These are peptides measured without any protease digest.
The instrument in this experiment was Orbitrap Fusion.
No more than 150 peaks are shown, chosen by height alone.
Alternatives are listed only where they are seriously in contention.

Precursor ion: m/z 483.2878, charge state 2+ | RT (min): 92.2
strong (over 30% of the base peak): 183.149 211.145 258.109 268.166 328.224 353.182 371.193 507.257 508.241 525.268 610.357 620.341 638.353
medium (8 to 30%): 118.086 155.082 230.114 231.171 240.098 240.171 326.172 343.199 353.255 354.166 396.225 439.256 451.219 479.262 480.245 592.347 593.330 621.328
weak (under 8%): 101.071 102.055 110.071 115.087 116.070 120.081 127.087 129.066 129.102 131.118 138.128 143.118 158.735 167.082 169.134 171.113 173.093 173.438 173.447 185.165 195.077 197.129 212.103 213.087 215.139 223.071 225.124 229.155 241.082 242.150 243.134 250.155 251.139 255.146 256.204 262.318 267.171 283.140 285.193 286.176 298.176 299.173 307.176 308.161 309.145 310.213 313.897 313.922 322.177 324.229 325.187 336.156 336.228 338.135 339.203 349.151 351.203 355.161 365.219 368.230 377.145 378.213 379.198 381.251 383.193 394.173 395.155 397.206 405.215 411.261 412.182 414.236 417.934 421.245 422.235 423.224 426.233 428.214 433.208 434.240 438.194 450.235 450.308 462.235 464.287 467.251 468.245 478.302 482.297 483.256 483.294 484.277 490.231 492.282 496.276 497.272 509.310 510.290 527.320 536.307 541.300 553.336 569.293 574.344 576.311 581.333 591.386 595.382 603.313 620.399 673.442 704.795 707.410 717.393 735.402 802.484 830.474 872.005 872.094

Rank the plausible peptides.
QELPGLPLV
Chance of being right: 0.99

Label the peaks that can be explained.
118.09: y1 | 231.17: y2 | 328.22: y3 | 595.38: y6 | 258.11: b2 | 371.19: b3 | 468.25: b4 | 525.27: b5 | 638.35: b6 | 735.40: b7 | 310.21: y3-H2O | 240.10: b2-H2O | 241.08: b2-NH3 | 353.18: b3-H2O | 354.17: b3-NH3 | 450.24: b4-H2O | 451.22: b4-NH3 | 507.26: b5-H2O | 508.24: b5-NH3 | 620.34: b6-H2O | 621.33: b6-NH3 | 717.39: b7-H2O | 830.47: b8-H2O | 101.07: a1 | 230.11: a2 | 343.20: a3 | 497.27: a5 | 610.36: a6 | 707.41: a7 | 127.09: internal-PG-CO | 143.12: internal-GL-CO | 155.08: internal-PG | 171.11: internal-GL | 183.15: internal-LP-CO | 211.15: internal-LP | 215.14: internal-EL-CO | 225.12: internal-EL-H2O | 243.13: internal-EL | 268.17: internal-LPG | 324.23: internal-LPL | 365.22: internal-PGLP | 381.25: internal-LPGL | 397.21: internal-ELPG | 478.30: internal-PGLPL | 102.06: Imm-E